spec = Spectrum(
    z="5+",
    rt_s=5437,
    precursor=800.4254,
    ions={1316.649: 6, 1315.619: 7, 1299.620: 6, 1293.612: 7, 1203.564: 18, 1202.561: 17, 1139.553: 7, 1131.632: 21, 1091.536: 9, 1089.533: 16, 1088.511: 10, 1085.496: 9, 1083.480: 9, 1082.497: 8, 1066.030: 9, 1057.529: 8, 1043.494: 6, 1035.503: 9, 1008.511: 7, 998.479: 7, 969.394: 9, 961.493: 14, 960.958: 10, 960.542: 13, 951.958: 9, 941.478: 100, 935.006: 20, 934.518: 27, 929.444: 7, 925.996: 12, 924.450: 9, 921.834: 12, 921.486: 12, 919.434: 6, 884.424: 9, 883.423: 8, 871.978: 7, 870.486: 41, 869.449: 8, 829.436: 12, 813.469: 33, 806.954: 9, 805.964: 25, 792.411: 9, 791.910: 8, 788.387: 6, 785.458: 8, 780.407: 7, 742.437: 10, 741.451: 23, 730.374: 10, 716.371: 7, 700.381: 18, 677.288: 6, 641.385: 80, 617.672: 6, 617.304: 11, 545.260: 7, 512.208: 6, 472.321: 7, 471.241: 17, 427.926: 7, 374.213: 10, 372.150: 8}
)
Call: RELLMGIFEM(ox)GWEKPSPIQEESIPIALSGRDILAR
Assignment confidence: 90%
Molecular formula: C178H289N47O53S2; Calculated mass: 3997.0805 Da; Error: +2.5 ppm; Cleavages seen: 13 of 34; Protein's organism: Mus musculus; Observed mass: 3997.091 Da; Stretches of unproven order: R1-G6, E9-M10, W12-K14, P15-S16, P17-I18, S22-I23, P24-D31, I32-R35
Assigned peaks: 427.926 (y12+++), 472.321 (y4), 641.385 (y12++), 700.381 (b6), 741.451 (y14++), 805.964 (y15++), 813.469 (b7), 870.486 (y16++), 921.486 (y25+++), 925.996 (y17-NH3++), 934.518 (y17++), 951.958 (b16-H2O++), 960.542 (b8), 960.958 (b16++), 1057.529 (b18-NH3++), 1066.030 (b18++), 1131.632 (y21++), 1293.612 (b11)

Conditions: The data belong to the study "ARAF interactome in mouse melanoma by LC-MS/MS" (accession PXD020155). The sample under study is from Mus musculus. Sample conditions: strain: NRAS-mutated mouse melanoma cells; material: cultured melanoma cells; medium: HAM F-12 with 10% fetal bovine serum; extract: anti-ARAF immunoprecipitation, on-bead tryptic digest. The digesting enzyme was trypsin. Instrument: Q Exactive HF-X (fragmentation by HCD).